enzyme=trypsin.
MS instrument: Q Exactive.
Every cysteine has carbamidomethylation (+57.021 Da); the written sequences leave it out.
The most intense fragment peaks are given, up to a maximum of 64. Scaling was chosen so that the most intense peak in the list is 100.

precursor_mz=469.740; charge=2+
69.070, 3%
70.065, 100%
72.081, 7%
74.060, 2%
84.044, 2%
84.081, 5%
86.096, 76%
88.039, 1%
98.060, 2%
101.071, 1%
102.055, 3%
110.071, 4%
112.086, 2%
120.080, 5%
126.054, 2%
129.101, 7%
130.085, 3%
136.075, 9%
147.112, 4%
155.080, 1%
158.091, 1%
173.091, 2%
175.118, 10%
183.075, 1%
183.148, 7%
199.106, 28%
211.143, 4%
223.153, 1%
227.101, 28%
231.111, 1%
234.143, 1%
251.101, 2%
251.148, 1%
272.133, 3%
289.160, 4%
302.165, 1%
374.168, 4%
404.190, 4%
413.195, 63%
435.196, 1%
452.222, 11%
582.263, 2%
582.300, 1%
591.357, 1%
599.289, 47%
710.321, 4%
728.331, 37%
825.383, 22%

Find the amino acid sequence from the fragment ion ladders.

Converting the precursor at m/z 469.740 (2+) to neutral mass gives 937.465 Da.

Stepping through the y ions from the C-terminus, beginning from water plus a proton (19.018):
y1 175.118: +156.100 = R
y2 289.160: +114.042 = N
y3 452.222: +163.062 = Y
y4 599.289: +147.067 = F
y5 728.331: +129.042 = E
y6 825.383: +97.052 = P
Step from the final y ion to the whole peptide (MH+): 113.09 = L/I

IPEFYNR matches; calculated mass 937.466 Da. The mass differences alone cannot distinguish L from I.

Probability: 99%
What each peak is:
175.118,y1
289.160,y2
452.222,y3
599.289,y4
728.331,y5
825.383,y6
413.195,y6^2
211.143,b2
158.091,y1-NH3
272.133,y2-NH3
435.196,y3-NH3
582.263,y4-NH3
710.321,y5-H2O
404.190,y6-H2O^2
183.148,a2
199.106,int(PE-CO)
227.101,int(PE)
374.168,int(PEF)
70.065,immonium P
84.044,immonium E-H2O
86.096,immonium L/I
102.055,immonium E
112.086,immonium R-NH3
120.080,immonium F
136.075,immonium Y